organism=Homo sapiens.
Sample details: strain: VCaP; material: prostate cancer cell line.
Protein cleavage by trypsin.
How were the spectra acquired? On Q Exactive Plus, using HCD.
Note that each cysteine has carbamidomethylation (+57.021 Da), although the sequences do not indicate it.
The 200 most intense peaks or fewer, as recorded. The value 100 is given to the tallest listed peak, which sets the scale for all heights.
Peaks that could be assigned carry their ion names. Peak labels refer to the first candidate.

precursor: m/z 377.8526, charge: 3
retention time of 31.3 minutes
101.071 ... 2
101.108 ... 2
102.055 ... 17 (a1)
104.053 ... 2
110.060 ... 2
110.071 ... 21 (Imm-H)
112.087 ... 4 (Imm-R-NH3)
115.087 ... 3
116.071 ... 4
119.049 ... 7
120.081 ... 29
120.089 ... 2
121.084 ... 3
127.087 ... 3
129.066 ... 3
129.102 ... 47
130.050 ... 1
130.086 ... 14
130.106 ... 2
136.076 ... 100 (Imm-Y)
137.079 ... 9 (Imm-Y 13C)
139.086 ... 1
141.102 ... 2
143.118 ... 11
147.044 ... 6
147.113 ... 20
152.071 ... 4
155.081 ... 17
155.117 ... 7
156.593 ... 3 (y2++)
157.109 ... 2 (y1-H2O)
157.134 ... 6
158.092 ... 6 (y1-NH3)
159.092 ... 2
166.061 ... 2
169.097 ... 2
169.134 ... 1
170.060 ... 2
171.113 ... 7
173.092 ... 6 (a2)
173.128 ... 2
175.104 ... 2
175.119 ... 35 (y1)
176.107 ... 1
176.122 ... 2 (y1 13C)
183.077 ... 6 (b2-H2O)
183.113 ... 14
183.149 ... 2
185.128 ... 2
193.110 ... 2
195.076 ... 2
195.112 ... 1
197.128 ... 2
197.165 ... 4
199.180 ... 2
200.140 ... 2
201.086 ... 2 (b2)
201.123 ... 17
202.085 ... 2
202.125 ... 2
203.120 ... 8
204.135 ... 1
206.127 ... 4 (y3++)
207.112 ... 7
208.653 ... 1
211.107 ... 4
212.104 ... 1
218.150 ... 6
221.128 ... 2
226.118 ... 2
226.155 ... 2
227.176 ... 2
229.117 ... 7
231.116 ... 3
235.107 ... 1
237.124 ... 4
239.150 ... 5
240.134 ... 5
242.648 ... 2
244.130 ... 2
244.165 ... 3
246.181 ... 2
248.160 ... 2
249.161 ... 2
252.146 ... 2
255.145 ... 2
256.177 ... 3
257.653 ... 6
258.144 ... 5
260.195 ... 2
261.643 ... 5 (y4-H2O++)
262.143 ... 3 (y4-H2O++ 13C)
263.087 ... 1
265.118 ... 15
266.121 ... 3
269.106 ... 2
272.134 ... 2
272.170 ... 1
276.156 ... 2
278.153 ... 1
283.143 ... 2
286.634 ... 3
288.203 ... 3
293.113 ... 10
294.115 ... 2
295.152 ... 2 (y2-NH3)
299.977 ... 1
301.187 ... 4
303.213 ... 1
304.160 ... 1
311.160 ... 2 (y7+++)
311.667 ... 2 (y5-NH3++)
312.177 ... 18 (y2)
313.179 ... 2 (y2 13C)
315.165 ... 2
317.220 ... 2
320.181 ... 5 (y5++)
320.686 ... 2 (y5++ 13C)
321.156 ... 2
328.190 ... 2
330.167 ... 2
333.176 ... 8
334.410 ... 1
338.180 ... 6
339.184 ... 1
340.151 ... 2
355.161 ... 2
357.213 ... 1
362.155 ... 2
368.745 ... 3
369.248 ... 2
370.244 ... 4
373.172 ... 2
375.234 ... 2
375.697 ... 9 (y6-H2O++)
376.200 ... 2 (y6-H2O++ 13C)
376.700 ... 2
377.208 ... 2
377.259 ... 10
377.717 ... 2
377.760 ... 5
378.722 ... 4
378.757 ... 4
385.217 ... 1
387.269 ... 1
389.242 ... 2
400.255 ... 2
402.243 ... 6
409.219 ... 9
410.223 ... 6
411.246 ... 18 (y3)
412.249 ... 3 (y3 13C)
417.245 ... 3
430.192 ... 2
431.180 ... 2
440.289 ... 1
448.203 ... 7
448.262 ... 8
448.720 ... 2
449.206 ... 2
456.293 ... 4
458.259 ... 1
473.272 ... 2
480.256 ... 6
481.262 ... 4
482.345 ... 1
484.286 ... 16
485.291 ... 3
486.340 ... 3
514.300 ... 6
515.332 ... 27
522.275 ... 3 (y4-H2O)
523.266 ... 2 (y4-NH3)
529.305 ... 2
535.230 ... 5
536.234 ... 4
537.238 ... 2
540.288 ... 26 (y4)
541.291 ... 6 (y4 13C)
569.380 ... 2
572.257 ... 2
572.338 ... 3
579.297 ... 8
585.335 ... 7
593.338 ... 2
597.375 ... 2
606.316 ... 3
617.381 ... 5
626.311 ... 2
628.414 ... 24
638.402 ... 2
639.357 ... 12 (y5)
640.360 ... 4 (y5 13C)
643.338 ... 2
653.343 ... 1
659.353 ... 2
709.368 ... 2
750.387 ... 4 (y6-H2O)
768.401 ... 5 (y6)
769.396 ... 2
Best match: EAYEVEVHR, almost certain
Intensity explained: 33% | Backbone bonds with an ion: 7 of 8 | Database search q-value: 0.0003 | Taxon: Homo sapiens